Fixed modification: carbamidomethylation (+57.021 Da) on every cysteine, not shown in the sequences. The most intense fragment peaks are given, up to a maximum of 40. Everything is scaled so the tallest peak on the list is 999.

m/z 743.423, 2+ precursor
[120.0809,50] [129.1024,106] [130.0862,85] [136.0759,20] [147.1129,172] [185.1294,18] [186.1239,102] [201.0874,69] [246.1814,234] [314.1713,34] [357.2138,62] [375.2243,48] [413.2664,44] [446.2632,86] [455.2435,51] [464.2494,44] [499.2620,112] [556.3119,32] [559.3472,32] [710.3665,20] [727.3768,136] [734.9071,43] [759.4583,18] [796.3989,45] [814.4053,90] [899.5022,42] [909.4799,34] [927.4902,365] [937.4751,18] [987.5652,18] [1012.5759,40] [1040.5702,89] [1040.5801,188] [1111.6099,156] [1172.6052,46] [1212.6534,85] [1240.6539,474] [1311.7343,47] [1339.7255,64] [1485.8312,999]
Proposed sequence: RNLDLDSIIAEVK
Match confidence: highly likely
Could also be: nothing close
Calculated monoisotopic mass: 1484.8199 Da
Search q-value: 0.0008
Specificity: one end was not made by the enzyme
Fragment ions:
[120.0809,50] [unassigned] [129.1024,106] [y1-H2O+] [130.0862,85] [y1-NH3+] [136.0759,20] [unassigned] [147.1129,172] [y1+] [185.1294,18] [int. IA] [186.1239,102] [unassigned] [201.0874,69] [int. AE] [246.1814,234] [y2+] [314.1713,34] [int. IAE] [357.2138,62] [y3-H2O+] [375.2243,48] [y3+] [413.2664,44] [unassigned] [446.2632,86] [y4+] [455.2435,51] [b8-H2O++] [464.2494,44] [b8++] [499.2620,112] [b4+] [556.3119,32] [b10++] [559.3472,32] [y5+] [710.3665,20] [unassigned] [727.3768,136] [b6+] [734.9071,43] [precursor-NH3++] [759.4583,18] [y7+] [796.3989,45] [b7-H2O+] [814.4053,90] [b7+] [899.5022,42] [unassigned] [909.4799,34] [b8-H2O+] [927.4902,365] [b8+] [937.4751,18] [unassigned] [987.5652,18] [y9+] [1012.5759,40] [a9+] [1040.5702,89] [b9+] [1040.5801,188] [unassigned] [1111.6099,156] [b10+] [1172.6052,46] [unassigned] [1212.6534,85] [a11+] [1240.6539,474] [b11+] [1311.7343,47] [a12+] [1339.7255,64] [b12+] [1485.8312,999] [precursor+]

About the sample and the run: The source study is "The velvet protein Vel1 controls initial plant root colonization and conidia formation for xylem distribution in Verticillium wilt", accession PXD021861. The sample is from Verticillium dahliae JR2. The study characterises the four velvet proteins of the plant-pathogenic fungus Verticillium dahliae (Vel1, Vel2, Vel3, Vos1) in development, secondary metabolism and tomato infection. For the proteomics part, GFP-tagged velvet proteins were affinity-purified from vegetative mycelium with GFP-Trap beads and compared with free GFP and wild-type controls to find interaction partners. Protein cleavage by trypsin. Instrument used: Q Exactive HF. The peak lists were processed by MaxQuant, which moves fragments of known charge to their 1+ m/z.